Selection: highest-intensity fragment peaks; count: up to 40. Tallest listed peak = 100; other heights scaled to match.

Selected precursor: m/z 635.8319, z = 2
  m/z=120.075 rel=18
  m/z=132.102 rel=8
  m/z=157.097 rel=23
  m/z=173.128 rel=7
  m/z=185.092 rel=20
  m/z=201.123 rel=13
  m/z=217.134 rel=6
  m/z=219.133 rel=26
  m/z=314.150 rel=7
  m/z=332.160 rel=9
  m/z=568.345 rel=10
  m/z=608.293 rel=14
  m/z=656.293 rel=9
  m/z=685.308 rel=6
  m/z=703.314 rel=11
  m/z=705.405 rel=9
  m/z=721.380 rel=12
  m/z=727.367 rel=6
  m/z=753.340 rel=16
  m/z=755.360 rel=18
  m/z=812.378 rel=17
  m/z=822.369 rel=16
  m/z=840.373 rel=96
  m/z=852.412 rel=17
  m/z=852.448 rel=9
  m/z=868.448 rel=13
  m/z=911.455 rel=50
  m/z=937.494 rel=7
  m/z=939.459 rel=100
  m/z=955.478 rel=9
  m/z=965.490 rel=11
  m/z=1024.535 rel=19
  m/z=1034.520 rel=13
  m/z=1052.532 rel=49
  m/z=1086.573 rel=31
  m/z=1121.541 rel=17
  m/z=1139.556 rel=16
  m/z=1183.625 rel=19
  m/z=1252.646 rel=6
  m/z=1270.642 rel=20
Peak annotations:
ion	m/z
y1 +L	132.10
y2 +S	219.13
y5 +HVL	568.35
y6 +H	705.41
y9 +FSF	1086.57
y10 +P	1183.63
b2 +SP	185.09
b3 +F	332.16
b6 +SFH	703.31
b7 +H	840.37
b9 +VL	1052.53
b10 +S	1139.56
y2-H2O	201.12
b3-H2O	314.15
b6-H2O	685.31
b7-H2O	822.37
b9-H2O	1034.52
b10-H2O	1121.54
a2	157.10
a7	812.38
a9	1024.54
internal PFSFHH	753.34
Proposed peptides:
1. SPFSFHHVLSL - 0.99
Mods: none
Formula: C61H87N15O15
Calculated monoisotopic mass: 1269.6506 Da
Matched intensity: 58%
Bonds covered: 8 of 10
Source protein: Integrin beta-7 (ITGB7, P26010)
Position in protein: 225-235
Taxon: Homo sapiens
Precursor neutral mass: 1269.649 Da
Order not fixed by the main ion series: S4-F5, V8-L9

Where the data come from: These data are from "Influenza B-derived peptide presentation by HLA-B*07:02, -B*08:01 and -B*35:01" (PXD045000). Sampled organism(s): Homo sapiens. Sample conditions: strain: C1R.B*07:02; material: B-lymphoblastoid cells; genotype: transfected with HLA-B*07:02; treatment: uninfected; extract: HLA class I peptides immunopurified with W6/32 antibody; fraction: pool 1. A protease was not used on the sample before the peptides were measured. Instrument of acquisition: Q Exactive.